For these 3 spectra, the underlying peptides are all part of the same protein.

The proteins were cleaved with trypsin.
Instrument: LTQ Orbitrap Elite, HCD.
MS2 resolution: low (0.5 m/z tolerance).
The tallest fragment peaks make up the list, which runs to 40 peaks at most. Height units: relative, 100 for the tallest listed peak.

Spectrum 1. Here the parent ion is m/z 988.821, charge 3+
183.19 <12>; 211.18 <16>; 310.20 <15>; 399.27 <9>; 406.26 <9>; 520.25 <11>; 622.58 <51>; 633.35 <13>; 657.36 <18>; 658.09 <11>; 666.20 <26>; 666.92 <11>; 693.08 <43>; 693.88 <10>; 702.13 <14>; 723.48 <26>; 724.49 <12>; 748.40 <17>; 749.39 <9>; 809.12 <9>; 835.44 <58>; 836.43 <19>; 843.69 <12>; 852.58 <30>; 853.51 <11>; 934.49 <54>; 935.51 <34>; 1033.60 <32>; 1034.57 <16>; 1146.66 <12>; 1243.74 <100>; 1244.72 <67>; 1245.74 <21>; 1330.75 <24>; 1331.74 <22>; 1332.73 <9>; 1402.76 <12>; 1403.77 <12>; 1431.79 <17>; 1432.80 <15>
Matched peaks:
* 1243.74 = y12
* 1244.72 = y12 isotope
* 835.44 = y8
* 934.49 = y9
* 622.58 = y12++
* 935.51 = y9 isotope
* 1033.60 = y10
* 852.58 = b8 or b16-H2O++
* 723.48 = b7
* 1330.75 = y13
* 836.43 = y8 isotope
* 748.40 = y7
* 1431.79 = y14
* 1034.57 = y10 isotope
* 211.18 = b2-H2O
* 1432.80 = y14 isotope
* 702.13 = b13++
* 633.35 = y6
* 1146.66 = y11
* 724.49 = b7 isotope
* 1402.76 = b13
* 1403.77 = b13 isotope
* 520.25 = y5
* 406.26 = y4
* 399.27 = b4
* 809.12 = b15-H2O++ or y16-NH3++
* 749.39 = y7 isotope
Suggested sequence: IDLGPNIETYNTAMTSPLVVSDLNSDGK
Certainty: 99%

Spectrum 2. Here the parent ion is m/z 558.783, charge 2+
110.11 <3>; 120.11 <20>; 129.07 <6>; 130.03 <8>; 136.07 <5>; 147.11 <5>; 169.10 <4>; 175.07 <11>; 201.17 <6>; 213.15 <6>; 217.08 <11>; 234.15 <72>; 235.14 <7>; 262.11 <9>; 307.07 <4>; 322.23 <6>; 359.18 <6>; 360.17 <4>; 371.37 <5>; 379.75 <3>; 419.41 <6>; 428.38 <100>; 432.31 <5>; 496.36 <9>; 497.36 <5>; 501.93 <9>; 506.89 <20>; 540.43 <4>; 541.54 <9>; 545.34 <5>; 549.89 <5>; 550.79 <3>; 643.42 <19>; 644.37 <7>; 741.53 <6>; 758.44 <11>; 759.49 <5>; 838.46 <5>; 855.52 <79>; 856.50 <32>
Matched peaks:
* 428.38 = y7++
* 855.52 = y7
* 234.15 = a2
* 856.50 = y7 isotope
* 120.11 = imm. F
* 643.42 = y5
* 758.44 = y6
* 175.07 = y1
* 262.11 = b2
* 501.93 = y8++
* 496.36 = y4
* 644.37 = y5 isotope
* 322.23 = y5++
* 759.49 = y6 isotope
* 838.46 = y7-NH3
* 549.89 = prec-H2O++
* 110.11 = imm. H
Suggested sequence: NFPDFHAIR
Certainty: 99%

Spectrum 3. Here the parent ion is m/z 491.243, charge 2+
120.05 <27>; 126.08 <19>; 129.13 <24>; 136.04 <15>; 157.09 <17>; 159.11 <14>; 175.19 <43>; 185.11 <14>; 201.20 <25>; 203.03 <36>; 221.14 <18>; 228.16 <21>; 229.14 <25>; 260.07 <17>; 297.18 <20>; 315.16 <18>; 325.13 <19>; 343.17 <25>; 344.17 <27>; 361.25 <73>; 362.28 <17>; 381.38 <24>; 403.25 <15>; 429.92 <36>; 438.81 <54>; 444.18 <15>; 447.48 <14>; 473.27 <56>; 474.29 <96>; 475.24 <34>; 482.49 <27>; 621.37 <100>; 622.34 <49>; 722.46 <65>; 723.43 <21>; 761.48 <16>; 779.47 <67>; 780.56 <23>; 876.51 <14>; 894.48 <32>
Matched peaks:
* 621.37 = y4
* 474.29 = y3
* 361.25 = y2
* 779.47 = y6
* 722.46 = y5
* 622.34 = y4 isotope
* 175.19 = y1
* 203.03 = b2
* 475.24 = y3 isotope
* 894.48 = y7
* 482.49 = prec-H2O++
* 344.17 = y2-NH3
* 120.05 = imm. F
* 343.17 = b4-H2O
* 381.38 = y6-H2O++
* 780.56 = y6 isotope
* 723.43 = y5 isotope
* 260.07 = b3
* 362.28 = y2 isotope
* 157.09 = y1-H2O
* 761.48 = y6-H2O
* 159.11 = imm. W
* 185.11 = b2-H2O
* 876.51 = y7-H2O
Suggested sequence: SDGTFLWR
Certainty: 99%

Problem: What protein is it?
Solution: cellulase (Ccel_0417, B8I5Y4, Ruminiclostridium cellulolyticum).

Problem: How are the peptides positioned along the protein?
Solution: SDGTFLWR (189-196), IDLGPNIETYNTAMTSPLVVSDLNSDGK (197-224), NFPDFHAIR (361-369).

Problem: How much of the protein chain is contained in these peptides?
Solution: The covered part amounts to 45 of 848 residues (5%).